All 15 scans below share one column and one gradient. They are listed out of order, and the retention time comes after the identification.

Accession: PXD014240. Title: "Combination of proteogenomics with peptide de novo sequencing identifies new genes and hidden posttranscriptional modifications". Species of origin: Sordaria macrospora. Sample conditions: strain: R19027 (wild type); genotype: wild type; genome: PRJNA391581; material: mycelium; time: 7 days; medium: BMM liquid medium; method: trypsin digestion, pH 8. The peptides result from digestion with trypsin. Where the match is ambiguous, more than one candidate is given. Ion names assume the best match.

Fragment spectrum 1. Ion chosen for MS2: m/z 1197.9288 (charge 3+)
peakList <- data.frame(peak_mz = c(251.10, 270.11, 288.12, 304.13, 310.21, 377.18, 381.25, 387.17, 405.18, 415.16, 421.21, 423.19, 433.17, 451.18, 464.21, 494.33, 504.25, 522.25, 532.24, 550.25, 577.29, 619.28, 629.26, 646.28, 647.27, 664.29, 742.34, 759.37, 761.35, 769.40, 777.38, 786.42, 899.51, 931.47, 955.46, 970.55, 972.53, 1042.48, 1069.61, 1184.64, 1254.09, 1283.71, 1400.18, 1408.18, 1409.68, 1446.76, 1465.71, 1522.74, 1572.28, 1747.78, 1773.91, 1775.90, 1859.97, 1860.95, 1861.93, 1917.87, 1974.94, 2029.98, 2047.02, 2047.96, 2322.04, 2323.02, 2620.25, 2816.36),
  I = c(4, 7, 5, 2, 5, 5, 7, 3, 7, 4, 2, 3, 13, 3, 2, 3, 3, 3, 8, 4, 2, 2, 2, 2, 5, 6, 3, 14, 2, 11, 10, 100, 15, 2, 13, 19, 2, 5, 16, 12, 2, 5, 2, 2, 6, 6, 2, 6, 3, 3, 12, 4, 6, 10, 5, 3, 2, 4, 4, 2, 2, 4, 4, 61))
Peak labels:
786.42: y7
899.51: y8
970.55: y9
1069.61: y10
1184.64: y11
1283.71: y12
1446.76: y13
1773.91: y16
1860.95: y17
2047.02: y19
2322.04: y21
1408.18: y26++
288.12: b3
451.18: b4
550.25: b5
664.29: b6
777.38: b7
769.40: y7-NH3
2029.98: y19-NH3
270.11: b3-H2O
433.17: b4-H2O
532.24: b5-H2O
646.28: b6-H2O
647.27: b6-NH3
759.37: b7-H2O
423.19: a4
522.25: a5
310.21: internal-IPV
377.18: internal-YVN
381.25: internal-PVIA
421.21: internal-ASYV
464.21: internal-SYVN
494.33: internal-PVIAL
Assignment: EASYVNIPVIALC(cam)DADSPTEYVDVAIPTNNKGR
Confidence: 99%
Lower-ranked matches: none
RT (min): 90.3

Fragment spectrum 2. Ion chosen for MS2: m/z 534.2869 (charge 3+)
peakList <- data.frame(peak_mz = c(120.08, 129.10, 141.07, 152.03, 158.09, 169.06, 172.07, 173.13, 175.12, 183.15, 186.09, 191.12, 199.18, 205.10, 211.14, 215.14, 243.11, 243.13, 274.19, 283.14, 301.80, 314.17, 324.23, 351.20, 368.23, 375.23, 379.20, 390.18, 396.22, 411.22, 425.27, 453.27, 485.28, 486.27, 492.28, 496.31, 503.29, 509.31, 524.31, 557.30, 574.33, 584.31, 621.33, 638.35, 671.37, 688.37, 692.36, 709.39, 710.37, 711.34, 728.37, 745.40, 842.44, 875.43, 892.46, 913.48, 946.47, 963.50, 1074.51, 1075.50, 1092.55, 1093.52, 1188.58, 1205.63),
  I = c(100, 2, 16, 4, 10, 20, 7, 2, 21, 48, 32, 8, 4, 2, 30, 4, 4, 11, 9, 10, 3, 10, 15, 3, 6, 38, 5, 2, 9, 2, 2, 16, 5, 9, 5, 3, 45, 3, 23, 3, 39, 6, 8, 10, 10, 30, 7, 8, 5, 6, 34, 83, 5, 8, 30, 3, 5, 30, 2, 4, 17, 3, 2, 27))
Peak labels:
175.12: y1
274.19: y2
375.23: y3
503.29: y4
574.33: y5
688.37: y6
745.40: y7
892.46: y8
963.50: y9
1092.55: y10
1205.63: y11
186.09: b2
283.14: b3
396.22: b4
509.31: b5
638.35: b6
709.39: b7
913.48: b9
485.28: y4-H2O
486.27: y4-NH3
557.30: y5-NH3
728.37: y7-NH3
875.43: y8-NH3
946.47: y9-NH3
169.06: b2-NH3
379.20: b4-NH3
492.28: b5-NH3
621.33: b6-NH3
692.36: b7-NH3
158.09: a2
368.23: a4
172.07: internal-GN
183.15: internal-PI-CO
205.10: internal-FG
211.14: internal-PI
215.14: internal-LE-CO
243.11: internal-GNA
243.13: internal-LE
314.17: internal-LEA
324.23: internal-PIL
390.18: internal-AFGN
453.27: internal-PILE
524.31: internal-PILEA
120.08: imm(F)
Assignment: ANPILEAFGNAQTVR
Confidence: 99%
Lower-ranked matches: none
RT (min): 66.3

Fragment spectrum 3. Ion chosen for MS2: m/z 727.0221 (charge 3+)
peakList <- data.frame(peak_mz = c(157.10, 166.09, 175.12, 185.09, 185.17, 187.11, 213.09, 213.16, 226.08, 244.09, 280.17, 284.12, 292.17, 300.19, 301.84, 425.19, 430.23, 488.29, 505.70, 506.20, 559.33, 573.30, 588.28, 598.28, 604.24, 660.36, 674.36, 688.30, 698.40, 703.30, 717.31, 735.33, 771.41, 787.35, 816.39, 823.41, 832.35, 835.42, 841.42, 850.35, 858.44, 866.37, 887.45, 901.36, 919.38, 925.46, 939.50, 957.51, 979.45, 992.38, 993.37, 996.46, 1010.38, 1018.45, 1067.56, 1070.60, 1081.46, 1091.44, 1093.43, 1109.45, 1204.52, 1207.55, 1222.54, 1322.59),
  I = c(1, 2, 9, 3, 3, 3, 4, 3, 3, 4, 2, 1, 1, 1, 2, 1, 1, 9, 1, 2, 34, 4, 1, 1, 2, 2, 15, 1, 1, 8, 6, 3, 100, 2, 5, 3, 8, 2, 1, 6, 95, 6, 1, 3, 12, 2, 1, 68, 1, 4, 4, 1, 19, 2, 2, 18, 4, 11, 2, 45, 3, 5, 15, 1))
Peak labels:
175.12: y1
488.29: y5
559.33: y6
280.17: y6++
674.36: y7
771.41: y8
858.44: y9
957.51: y10
1070.60: y11
244.09: b2
735.33: b6
850.35: b7
1010.38: b8
505.70: b8++
1109.45: b9
1222.54: b10
841.42: y9-NH3
939.50: y10-H2O
226.08: b2-H2O
588.28: b5-H2O
717.31: b6-H2O
832.35: b7-H2O
992.38: b8-H2O
993.37: b8-NH3
1091.44: b9-H2O
1204.52: b10-H2O
866.37: b16-NH3++
1081.46: a9
157.10: internal-SP-CO
185.09: internal-SP
185.17: internal-VI-CO
187.11: internal-VS
213.09: internal-PD
213.16: internal-VI
284.12: internal-PDA
292.17: internal-YK
300.19: internal-IVS
Assignment: ENYKAEDC(cam)VIVSPDAGGAKR
Confidence: 99%
Lower-ranked matches: none
RT (min): 25.5

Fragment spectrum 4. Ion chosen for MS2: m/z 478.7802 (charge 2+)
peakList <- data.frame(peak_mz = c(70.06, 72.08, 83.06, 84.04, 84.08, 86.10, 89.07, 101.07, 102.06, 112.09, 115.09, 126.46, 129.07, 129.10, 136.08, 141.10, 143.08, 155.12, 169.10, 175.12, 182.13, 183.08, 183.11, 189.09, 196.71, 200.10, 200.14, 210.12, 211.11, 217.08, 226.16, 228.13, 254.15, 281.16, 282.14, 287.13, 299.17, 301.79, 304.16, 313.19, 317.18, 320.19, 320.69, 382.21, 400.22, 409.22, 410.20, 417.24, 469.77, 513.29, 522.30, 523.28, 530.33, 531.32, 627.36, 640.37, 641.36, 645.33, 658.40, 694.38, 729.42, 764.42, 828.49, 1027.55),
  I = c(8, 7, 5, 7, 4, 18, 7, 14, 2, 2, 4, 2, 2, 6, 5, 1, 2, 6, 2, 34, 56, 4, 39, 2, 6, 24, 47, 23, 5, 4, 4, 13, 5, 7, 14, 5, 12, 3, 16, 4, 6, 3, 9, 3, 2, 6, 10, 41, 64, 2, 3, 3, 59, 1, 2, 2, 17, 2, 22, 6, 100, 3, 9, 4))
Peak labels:
175.12: y1
304.16: y2
417.24: y3
530.33: y4
729.42: y6
828.49: y7
228.13: b2
299.17: b3
287.13: y2-NH3
400.22: y3-NH3
640.37: y5-H2O
641.36: y5-NH3
320.69: y5-H2O++
210.12: b2-H2O
211.11: b2-NH3
281.16: b3-H2O
282.14: b3-NH3
409.22: b4-H2O
410.20: b4-NH3
522.30: b5-H2O
523.28: b5-NH3
764.42: b7-H2O
101.07: a1
200.14: a2
469.77: prec-H2O++
200.10: internal-AQ
313.19: internal-AQI
72.08: imm(V)
84.04: imm(E-H2O)
86.10: imm(L/I)
102.06: imm(E)
112.09: imm(R-NH3)
Assignment: QVAQIIER
Confidence: 99%
Lower-ranked matches: none
RT (min): 23.1

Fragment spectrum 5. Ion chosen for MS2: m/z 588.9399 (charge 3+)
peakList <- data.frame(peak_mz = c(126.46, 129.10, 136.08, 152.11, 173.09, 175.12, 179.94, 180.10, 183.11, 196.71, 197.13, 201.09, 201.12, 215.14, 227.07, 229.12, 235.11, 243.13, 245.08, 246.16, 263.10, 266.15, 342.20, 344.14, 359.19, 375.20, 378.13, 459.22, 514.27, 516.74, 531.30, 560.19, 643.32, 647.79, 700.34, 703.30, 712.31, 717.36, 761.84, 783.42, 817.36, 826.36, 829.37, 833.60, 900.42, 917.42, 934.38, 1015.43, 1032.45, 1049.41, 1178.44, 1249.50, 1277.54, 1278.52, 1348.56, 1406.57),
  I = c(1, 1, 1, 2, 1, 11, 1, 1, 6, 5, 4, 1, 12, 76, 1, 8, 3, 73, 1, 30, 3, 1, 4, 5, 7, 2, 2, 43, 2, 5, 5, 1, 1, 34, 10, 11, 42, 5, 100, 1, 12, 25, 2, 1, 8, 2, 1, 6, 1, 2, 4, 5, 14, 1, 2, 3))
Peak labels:
175.12: y1
246.16: y2
375.20: y3
531.30: y4
266.15: y4++
717.36: y6
359.19: y6++
459.22: y8++
516.74: y9++
647.79: y11++
712.31: y12++
761.84: y13++
826.36: y14++
243.13: b2
342.20: b3
514.27: y4-NH3
643.32: y5-NH3
700.34: y6-NH3
829.37: y7-NH3
900.42: y8-NH3
1277.54: y11-NH3
1406.57: y12-NH3
703.30: y12-H2O++
817.36: y14-H2O++
215.14: a2
173.09: internal-AE-CO
201.09: internal-AE
201.12: internal-EV-CO
227.07: internal-ED-H2O
229.12: internal-EV
235.11: internal-DF-CO
245.08: internal-ED
263.10: internal-DF
344.14: internal-VED
378.13: internal-DFD
Assignment: LEVEDFDAEGEREAR
Confidence: 99%
Lower-ranked matches: none
RT (min): 35.6

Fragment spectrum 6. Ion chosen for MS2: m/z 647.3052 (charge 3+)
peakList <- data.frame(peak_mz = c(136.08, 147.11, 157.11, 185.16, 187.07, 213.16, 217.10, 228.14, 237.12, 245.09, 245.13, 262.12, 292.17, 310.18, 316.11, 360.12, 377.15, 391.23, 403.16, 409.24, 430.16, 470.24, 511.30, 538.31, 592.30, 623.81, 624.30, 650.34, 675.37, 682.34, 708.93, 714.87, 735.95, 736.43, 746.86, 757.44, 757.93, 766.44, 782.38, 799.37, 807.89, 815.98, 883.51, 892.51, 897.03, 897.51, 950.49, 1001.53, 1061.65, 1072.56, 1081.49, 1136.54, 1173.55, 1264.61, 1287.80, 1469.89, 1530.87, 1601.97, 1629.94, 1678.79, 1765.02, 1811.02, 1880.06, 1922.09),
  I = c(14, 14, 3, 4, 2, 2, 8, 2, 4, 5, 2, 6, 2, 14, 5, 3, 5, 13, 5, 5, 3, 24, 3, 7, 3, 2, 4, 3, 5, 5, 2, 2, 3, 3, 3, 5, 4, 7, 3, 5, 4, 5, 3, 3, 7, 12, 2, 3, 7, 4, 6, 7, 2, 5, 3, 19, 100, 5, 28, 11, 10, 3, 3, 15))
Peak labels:
147.11: y1
391.23: y3
538.31: y4
675.37: y5
950.49: y7
1136.54: y9
1264.61: y10
682.34: y11++
746.86: y12++
782.38: y13++
1678.79: y14
262.12: b2
377.15: b3
1001.53: y8-CH4SO
1072.56: y9-CH4SO
623.81: y10-H2O++
624.30: y10-NH3++
650.34: y11-CH4SO++
714.87: y12-CH4SO++
245.09: b2-NH3
360.12: b3-NH3
316.11: internal-DAE
430.16: internal-NDAE
Assignment: FNDAEVQADM(ox)KHFPFK
Confidence: 99%
Lower-ranked matches: none
Probably mixed in: RPTDKPLRLPLQDVYK (3+), giving y2 310.18, y3 409.24, b4 470.24, y12 1469.89, b13 1530.87, b14 1629.94
RT (min): 37.5

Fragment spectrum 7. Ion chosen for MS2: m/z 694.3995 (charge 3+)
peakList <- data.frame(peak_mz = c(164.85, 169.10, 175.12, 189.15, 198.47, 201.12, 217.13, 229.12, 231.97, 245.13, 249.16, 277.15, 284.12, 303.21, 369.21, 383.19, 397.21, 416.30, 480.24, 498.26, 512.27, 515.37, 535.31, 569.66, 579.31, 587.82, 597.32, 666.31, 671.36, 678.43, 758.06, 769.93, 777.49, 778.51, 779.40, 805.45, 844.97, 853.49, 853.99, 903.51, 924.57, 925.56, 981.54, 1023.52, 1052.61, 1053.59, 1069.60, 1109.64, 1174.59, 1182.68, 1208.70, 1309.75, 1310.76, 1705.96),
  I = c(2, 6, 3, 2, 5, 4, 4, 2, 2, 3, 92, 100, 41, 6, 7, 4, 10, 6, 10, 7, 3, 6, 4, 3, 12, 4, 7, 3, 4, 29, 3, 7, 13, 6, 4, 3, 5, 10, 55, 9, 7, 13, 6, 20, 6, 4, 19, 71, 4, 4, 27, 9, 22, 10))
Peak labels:
303.21: y2
416.30: y3
515.37: y4
678.43: y5
777.49: y6
924.57: y7
1052.61: y8
1109.64: y9
1208.70: y10
1309.75: y11
1705.96: y15
853.49: y15++
277.15: b2
844.97: y15-NH3++
249.16: a2
169.10: internal-PA
201.12: internal-TV
229.12: internal-DL
284.12: internal-PAD
383.19: internal-VPAD
397.21: internal-PADL
498.26: internal-PADLT
597.32: internal-PADLTV
Assignment: YLVPADLTVGQFVYVIRK
Confidence: 99%
Lower-ranked matches: none
RT (min): 84.1

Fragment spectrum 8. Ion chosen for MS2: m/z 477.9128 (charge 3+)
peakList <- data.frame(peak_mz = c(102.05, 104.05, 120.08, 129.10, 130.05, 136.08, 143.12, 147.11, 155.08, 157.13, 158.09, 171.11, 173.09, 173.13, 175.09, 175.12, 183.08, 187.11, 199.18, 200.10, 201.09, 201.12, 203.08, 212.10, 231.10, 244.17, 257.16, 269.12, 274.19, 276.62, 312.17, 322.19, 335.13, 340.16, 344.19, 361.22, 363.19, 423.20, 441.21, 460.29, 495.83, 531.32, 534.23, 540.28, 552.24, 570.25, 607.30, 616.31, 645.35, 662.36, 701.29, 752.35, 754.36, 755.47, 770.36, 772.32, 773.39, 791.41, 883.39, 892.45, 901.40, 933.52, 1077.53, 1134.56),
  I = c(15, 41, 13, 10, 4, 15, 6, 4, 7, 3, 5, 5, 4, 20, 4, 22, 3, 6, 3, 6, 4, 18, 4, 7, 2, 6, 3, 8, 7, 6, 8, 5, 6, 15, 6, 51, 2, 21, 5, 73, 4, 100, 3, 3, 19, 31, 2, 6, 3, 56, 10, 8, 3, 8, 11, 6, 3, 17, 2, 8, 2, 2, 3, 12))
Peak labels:
175.12: y1
274.19: y2
361.22: y3
460.29: y4
531.32: y5
662.36: y6
791.41: y7
892.45: y8
1077.53: y11
1134.56: y12
616.31: y13++
201.12: b2
540.28: b7
770.36: b9
901.40: b10
158.09: y1-NH3
257.16: y2-NH3
344.19: y3-NH3
773.39: y7-H2O
607.30: y13-H2O++
752.35: b9-H2O
883.39: b10-H2O
173.13: a2
143.12: internal-AV-CO
155.08: internal-PG
171.11: internal-AV
173.09: internal-AT
175.09: internal-MA-CO
187.11: internal-VS
203.08: internal-MA
212.10: internal-PGG
231.10: internal-TE
269.12: internal-PGGG
340.16: internal-PGGGA
441.21: internal-PGGGAT
104.05: imm(M)
Assignment: LSPGGGATEMAVSVR
Confidence: 99%
Lower-ranked matches: none
RT (min): 39.1

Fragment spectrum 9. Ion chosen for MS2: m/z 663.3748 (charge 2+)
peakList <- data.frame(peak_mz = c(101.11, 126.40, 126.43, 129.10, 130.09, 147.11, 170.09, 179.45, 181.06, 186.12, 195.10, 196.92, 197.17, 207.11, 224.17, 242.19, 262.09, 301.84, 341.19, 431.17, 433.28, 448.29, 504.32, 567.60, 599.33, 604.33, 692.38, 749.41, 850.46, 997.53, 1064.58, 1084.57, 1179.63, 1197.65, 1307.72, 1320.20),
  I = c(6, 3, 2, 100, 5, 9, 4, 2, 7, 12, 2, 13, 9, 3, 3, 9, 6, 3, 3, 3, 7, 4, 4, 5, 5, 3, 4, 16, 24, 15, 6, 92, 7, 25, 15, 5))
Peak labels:
147.11: y1
433.28: y4
504.32: y5
692.38: y7
749.41: y8
850.46: y9
997.53: y10
1084.57: y11
1197.65: y12
599.33: y12++
242.19: b2
1179.63: b12
129.10: y1-H2O
130.09: y1-NH3
224.17: b2-H2O
101.11: a1
186.12: internal-GK
Assignment: KISFTGSTATGKK
Confidence: 99%
Lower-ranked matches: none
RT (min): 5.5

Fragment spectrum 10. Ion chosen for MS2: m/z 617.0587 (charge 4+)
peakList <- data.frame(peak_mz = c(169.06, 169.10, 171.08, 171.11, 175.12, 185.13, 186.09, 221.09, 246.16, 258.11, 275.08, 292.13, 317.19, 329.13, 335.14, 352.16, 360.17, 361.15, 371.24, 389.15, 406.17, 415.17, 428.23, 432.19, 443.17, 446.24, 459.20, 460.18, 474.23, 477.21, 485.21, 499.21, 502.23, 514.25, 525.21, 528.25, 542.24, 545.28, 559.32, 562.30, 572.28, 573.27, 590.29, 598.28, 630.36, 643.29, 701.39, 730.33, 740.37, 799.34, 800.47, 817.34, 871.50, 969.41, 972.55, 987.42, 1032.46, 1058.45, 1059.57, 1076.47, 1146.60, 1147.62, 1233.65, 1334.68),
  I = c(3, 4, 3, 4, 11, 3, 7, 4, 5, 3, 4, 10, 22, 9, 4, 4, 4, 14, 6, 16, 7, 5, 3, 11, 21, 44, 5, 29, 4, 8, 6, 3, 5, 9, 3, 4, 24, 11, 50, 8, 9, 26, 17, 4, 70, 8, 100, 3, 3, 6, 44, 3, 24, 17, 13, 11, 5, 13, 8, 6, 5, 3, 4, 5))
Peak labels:
175.12: y1
246.16: y2
317.19: y3
446.24: y4
559.32: y5
630.36: y6
701.39: y7
800.47: y8
871.50: y9
972.55: y10
1146.60: y12
1233.65: y13
1334.68: y14
186.09: b2
406.17: b4
477.21: b5
590.29: b6
1032.46: b10
428.23: y4-H2O
389.15: b4-NH3
459.20: b5-H2O
460.18: b5-NH3
572.28: b6-H2O
573.27: b6-NH3
740.37: b8-H2O
562.30: a6
169.10: internal-PA
171.11: internal-AV
185.13: internal-AI
221.09: internal-GY
275.08: internal-C(cam)N
292.13: internal-GYA
329.13: internal-PAC(cam)
335.14: internal-NGY
443.17: internal-PAC(cam)N
542.24: internal-PAC(cam)NV
643.29: internal-PAC(cam)NVT
Assignment: ANGYAIPAC(cam)NVTSSSTAVAALEAAR
Confidence: 99%
Lower-ranked matches: none
RT (min): 67.3

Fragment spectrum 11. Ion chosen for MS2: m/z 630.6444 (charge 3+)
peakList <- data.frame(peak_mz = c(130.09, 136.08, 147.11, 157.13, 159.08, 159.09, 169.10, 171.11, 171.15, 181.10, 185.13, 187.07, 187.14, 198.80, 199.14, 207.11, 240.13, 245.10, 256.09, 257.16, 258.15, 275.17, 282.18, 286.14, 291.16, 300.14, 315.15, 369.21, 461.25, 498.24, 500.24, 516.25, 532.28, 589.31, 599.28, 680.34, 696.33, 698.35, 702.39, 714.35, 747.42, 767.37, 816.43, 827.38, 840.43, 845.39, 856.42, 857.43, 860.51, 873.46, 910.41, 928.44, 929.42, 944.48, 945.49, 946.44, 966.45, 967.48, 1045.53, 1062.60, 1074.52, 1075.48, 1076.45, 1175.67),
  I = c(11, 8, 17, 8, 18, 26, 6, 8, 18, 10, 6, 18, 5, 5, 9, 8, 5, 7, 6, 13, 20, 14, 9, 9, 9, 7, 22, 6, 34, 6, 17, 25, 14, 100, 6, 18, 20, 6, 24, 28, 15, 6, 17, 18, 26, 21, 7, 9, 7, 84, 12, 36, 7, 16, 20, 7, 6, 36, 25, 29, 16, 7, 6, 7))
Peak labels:
147.11: y1
275.17: y2
461.25: y3
532.28: y4
589.31: y5
702.39: y6
816.43: y7
873.46: y8
944.48: y9
1045.53: y10
245.10: b2
516.25: b5
714.35: b7
845.39: b8
946.44: b9
1074.52: b11
130.09: y1-NH3
257.16: y2-H2O
258.15: y2-NH3
856.42: y8-NH3
181.10: b2-CH4SO
498.24: b5-H2O
696.33: b7-H2O
827.38: b8-H2O
928.44: b9-H2O
157.13: internal-AL-CO
169.10: internal-PA
171.11: internal-IG
185.13: internal-AL
282.18: internal-PAL
286.14: internal-SPT
315.15: internal-WQ
369.21: internal-PALS
159.09: imm(W)
Assignment: M(ox)PALSPTMTAGNIGAWQK
Confidence: 98%
Lower-ranked matches: none
RT (min): 60.3

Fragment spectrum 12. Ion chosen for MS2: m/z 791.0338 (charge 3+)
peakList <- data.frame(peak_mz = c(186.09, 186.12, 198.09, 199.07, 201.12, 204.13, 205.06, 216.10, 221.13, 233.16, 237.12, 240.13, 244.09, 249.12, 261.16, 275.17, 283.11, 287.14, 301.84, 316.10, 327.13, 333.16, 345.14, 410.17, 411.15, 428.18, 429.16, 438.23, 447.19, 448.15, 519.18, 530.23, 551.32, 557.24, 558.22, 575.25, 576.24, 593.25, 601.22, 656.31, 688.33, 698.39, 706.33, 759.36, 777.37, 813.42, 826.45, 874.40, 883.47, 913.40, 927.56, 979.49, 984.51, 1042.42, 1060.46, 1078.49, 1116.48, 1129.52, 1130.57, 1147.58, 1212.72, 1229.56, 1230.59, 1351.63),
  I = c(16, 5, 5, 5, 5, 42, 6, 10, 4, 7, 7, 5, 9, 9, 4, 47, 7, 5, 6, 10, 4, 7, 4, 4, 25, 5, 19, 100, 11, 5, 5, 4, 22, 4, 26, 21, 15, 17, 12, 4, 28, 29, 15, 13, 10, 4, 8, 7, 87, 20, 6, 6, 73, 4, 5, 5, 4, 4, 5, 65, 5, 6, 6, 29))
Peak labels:
204.13: y2
275.17: y3
438.23: y4
551.32: y5
698.39: y6
826.45: y7
883.47: y8
984.51: y9
1147.58: y10
1351.63: y12
1078.49: y19++
216.10: b2
345.14: b3
593.25: b5
706.33: b6
777.37: b7
186.12: y2-H2O
198.09: b2-H2O
199.07: b2-NH3
327.13: b3-H2O
428.18: b4-H2O
429.16: b4-NH3
575.25: b5-H2O
576.24: b5-NH3
688.33: b6-H2O
759.36: b7-H2O
874.40: b8-NH3
1060.46: b10-NH3
186.09: internal-AN
205.06: internal-GM(ox)
221.13: internal-TF-CO
233.16: internal-FI-CO
244.09: internal-NE
249.12: internal-TF
261.16: internal-FI
287.14: internal-TGQ
333.16: internal-GQF
448.15: internal-NEGM(ox)
Assignment: QSETFIANEGM(ox)YTGQFIYAGK
Confidence: 99%
Lower-ranked matches: none
RT (min): 65.7

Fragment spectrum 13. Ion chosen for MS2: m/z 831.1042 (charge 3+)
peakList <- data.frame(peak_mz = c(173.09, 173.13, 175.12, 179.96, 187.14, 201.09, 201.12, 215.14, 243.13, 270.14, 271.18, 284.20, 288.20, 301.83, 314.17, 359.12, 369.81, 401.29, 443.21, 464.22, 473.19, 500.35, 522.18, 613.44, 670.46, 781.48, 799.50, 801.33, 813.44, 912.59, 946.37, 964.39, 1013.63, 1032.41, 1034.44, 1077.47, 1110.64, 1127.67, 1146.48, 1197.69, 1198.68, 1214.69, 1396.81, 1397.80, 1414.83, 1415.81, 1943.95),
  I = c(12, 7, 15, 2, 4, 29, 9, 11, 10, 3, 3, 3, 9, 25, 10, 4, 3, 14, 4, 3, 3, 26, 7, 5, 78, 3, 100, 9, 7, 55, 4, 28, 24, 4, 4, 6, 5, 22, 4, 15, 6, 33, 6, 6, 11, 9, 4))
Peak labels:
175.12: y1
288.20: y2
401.29: y3
500.35: y4
613.44: y5
670.46: y6
799.50: y7
912.59: y8
1013.63: y9
1127.67: y10
1214.69: y11
1414.83: y13
201.09: b2
314.17: b3
443.21: b4
801.33: b7
964.39: b8
1077.47: b9
271.18: y2-NH3
1110.64: y10-NH3
1197.69: y11-NH3
1396.81: y13-H2O
1397.80: y13-NH3
946.37: b8-H2O
1146.48: b10-H2O
173.13: internal-IS-CO
187.14: internal-TL-CO
201.12: internal-IS
215.14: internal-TL
243.13: internal-EL
359.12: internal-DDQ
473.19: internal-LEDD
522.18: internal-DDQY
Assignment: AELEDDQYISLSNTLEGLVILR
Confidence: 99%
Lower-ranked matches: none
RT (min): 107.7

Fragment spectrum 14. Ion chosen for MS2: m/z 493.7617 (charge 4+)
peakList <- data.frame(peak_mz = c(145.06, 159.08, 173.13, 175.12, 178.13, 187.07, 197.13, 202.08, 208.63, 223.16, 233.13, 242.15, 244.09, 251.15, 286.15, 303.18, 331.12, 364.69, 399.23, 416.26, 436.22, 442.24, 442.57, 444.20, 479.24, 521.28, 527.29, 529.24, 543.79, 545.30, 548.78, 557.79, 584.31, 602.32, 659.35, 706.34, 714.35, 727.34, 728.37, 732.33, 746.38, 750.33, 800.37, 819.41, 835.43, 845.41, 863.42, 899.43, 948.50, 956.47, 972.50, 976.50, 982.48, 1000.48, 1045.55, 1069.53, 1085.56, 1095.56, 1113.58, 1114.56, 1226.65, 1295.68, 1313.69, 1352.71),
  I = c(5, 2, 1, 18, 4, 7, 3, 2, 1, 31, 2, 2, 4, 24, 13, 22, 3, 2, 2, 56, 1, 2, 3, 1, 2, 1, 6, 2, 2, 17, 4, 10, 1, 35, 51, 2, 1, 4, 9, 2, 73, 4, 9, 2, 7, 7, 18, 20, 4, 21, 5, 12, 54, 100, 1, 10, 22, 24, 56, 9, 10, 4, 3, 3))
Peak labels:
175.12: y1
303.18: y2
416.26: y3
208.63: y3++
545.30: y4
602.32: y5
659.35: y6
746.38: y7
251.15: b2
529.24: b4
800.37: b6
899.43: b7
1000.48: b8
1113.58: b9
1226.65: b10
1313.69: b11
835.43: b15++
286.15: y2-NH3
399.23: y3-NH3
527.29: y4-H2O
584.31: y5-H2O
728.37: y7-H2O
364.69: y7-H2O++
982.48: b8-H2O
1095.56: b9-H2O
1295.68: b11-H2O
1352.71: b12-H2O
223.16: a2
1085.56: a9
145.06: internal-SG
159.08: internal-GE-CO
187.07: internal-GE
202.08: internal-SGG
242.15: internal-LQ
244.09: internal-GGE
331.12: internal-SGGE
Assignment: HIYDRDVTLLSGGELQR
Confidence: 99%
Lower-ranked matches: none
RT (min): 45.9

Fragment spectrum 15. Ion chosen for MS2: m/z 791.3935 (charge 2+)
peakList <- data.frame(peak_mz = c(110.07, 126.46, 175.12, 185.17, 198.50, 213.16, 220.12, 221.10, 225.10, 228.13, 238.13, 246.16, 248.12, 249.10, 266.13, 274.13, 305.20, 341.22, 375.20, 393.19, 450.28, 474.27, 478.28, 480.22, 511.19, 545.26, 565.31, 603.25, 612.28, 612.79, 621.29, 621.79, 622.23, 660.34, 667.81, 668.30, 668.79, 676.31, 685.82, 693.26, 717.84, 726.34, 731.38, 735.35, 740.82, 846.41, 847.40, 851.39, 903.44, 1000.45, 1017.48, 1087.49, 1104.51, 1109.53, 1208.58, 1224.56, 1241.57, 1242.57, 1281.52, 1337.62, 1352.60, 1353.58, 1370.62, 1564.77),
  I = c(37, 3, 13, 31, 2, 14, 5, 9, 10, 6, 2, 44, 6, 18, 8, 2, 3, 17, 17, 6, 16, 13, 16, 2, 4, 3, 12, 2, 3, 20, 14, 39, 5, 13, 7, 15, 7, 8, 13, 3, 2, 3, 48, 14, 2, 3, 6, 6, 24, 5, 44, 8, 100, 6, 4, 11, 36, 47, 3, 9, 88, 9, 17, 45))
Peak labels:
175.12: y1
246.16: y2
375.20: y3
474.27: y4
660.34: y5
731.38: y6
846.41: y7
903.44: y8
1017.48: y9
1104.51: y10
1241.57: y11
621.29: y11++
213.16: b2
341.22: b3
478.28: b4
565.31: b5
1000.45: y9-NH3
1087.49: y10-NH3
612.28: y11-H2O++
1352.60: y12-NH3
676.31: y12-H2O++
726.34: y13-NH3++
185.17: a2
450.28: a4
225.10: internal-HS
228.13: internal-VQ
238.13: internal-QH-CO
266.13: internal-QH
110.07: imm(H)
1242.57: y11 isotope
Assignment: IVQHSNGDAWVEAR
Confidence: 99%
Lower-ranked matches: none
RT (min): 19.9